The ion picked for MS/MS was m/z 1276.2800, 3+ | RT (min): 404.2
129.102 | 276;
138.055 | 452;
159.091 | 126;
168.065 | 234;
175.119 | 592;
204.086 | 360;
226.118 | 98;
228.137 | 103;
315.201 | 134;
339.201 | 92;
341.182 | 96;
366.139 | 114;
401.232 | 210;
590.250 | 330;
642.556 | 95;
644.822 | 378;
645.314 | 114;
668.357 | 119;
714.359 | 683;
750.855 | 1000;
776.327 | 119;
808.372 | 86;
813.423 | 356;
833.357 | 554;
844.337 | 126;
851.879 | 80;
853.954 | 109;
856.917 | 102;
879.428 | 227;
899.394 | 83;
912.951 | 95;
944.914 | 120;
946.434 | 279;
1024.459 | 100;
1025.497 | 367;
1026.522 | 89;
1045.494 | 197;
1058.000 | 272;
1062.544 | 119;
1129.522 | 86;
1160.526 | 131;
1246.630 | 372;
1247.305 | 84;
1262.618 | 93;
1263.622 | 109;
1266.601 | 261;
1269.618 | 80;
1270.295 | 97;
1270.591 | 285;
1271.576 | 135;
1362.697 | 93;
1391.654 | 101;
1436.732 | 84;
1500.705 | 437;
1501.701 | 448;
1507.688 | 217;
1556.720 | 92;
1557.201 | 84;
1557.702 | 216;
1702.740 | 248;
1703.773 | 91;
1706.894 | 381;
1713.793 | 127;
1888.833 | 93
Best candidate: IMRPTDVPDQGLLC(cam)DLLWSDPDKDVLGWGENDR as its M+1 isotope
Est. probability: 0.90
Other possibilities: n/a
Molecular formula: C166H257N45O55S2
Share of listed intensity explained: 58%
Protein match: Serine/threonine-protein phosphatase PP1-gamma catalytic subunit (PPP1CC, P36873)
Position in protein: 189-221
Organism: Homo sapiens
Measured neutral mass: 3825.818 Da (M+1 peak)
Order not fixed by the main ion series: I1-R3, P4-D6, P8-D9, Q10-L13, C14-D15, P21-D22, G29-D32
Peaks accounted for:
750.855: y(13)++
714.359: b(6)
175.119: y(1)
833.357: y(7)
1501.701: y(13) 13C
1500.705: y(13)
644.822: y(11)++
1025.497: b(9)
813.423: b(7)
590.250: y(5)
946.434: y(8)
1058.000: y(18)++
1702.740: y(15)
401.232: b(3)
1045.494: y(9)
1160.526: y(10)
159.091: imm W
944.914: y(16)++
668.357: int PDKDVL
776.327: y(6)
1062.544: b(18)++
1270.295: precursor-NH3+++
341.182: int PDK
912.951: b(16)++
1888.833: y(16)
1556.720: y(27)++
808.372: y(14)++
1436.732: b(13)
1269.618: b(22)++
851.879: y(15)++

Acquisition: Sample source (organism): Homo sapiens. Digestion enzyme: trypsin. Peptides were fragmented with HCD.